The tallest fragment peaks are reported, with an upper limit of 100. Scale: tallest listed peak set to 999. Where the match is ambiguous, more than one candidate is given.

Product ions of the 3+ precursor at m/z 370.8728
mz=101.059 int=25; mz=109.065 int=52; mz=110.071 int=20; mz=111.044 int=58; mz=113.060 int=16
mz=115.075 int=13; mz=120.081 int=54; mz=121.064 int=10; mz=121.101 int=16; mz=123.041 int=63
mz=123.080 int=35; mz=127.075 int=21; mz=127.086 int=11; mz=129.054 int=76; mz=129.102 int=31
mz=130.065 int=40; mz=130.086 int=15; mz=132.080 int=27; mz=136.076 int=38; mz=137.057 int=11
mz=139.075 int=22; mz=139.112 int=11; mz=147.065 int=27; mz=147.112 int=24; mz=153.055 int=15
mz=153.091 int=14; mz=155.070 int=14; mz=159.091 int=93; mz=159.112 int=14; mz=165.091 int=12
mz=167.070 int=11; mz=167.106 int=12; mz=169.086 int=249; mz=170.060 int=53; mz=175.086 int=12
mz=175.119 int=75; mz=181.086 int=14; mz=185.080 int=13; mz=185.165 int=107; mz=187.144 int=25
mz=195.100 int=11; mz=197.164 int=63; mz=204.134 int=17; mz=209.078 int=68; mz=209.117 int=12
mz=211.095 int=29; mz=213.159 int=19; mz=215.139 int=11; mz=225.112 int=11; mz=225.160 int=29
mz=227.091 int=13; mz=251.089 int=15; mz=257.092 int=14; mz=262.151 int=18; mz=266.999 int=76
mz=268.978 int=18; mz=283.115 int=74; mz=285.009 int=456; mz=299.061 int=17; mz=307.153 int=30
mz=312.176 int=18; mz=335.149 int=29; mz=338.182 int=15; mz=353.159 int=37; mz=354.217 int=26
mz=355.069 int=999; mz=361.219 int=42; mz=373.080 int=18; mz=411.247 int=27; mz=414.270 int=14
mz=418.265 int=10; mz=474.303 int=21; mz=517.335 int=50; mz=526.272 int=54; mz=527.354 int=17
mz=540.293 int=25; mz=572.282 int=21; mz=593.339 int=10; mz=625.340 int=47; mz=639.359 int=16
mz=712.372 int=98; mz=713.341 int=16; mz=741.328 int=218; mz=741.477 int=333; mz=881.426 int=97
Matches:
  LVWSVDVHR (very likely, 90%)
Modifications: none
Molecular formula: C51H79N15O13
Precursor error: -1.4 ppm
Intensity explained: 14%
Bonds covered: 7 of 8
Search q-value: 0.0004
Observed mass: 1109.597 Da
Residues whose order the peaks leave open: L1-V2
Assigned peaks: 110.071 imm(H), 159.091 imm(W), 175.119 y1, 185.165 a2, 213.159 b2, 312.176 y2, 411.247 y3, 526.272 y4, 625.340 y5, 712.372 y6, 881.426 y7-17

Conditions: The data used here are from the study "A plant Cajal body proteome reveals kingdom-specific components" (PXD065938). Sample species: Nicotiana benthamiana. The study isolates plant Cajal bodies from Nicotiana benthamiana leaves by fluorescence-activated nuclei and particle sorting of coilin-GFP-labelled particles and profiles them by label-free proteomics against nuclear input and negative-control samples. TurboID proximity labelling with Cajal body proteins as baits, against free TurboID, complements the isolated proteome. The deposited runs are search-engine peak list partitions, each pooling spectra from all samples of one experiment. Recorded for this sample: material: leaf nuclear fractions and isolated Cajal bodies; extract: fluorescence-activated sorted nuclei and particles, crosslink reversed; method: label-free, Orbitrap Exploris 480, top20 HCD; pooled peak list. Proteins were proteolysed with trypsin. Where isotope peaks gave a fragment's charge, it was converted to its singly charged m/z.